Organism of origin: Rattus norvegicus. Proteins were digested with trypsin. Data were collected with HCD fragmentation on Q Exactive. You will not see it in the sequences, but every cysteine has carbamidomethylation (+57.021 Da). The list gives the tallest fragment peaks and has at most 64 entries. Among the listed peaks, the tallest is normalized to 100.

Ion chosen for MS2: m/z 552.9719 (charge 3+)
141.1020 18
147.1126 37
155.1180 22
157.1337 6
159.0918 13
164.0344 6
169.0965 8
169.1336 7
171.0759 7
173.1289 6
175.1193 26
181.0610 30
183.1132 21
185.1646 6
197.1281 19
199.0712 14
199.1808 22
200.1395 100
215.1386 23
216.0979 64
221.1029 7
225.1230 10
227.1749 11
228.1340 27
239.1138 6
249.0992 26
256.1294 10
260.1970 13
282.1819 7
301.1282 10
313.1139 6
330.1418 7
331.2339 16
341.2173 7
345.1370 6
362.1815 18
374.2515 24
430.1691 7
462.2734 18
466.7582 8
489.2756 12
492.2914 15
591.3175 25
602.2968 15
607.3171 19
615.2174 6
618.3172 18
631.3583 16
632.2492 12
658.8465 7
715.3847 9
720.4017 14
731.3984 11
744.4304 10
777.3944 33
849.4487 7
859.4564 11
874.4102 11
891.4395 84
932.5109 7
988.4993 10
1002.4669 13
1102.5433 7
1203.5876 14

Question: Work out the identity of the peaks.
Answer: y1 147.11; y3 374.25; y4 489.28; y5 618.32; y6 731.40; y7 859.46; y8 988.50; y9 1102.54; y10 1203.59; y10 2+ 602.30; y11 2+ 658.85; y12 2+ 715.38; b2 228.13; b3 341.22; a2 200.14; int TNE 345.14

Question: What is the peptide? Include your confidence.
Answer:
  NILLTNEQLEN[Deamidated]ARK - secure, 99%

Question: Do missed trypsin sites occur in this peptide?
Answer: n = 1; after R13.

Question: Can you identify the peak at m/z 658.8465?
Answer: Ion y11 2+ is the peak at m/z 658.8465: the last 11 residues (LTNEQLENARK), charge 2+.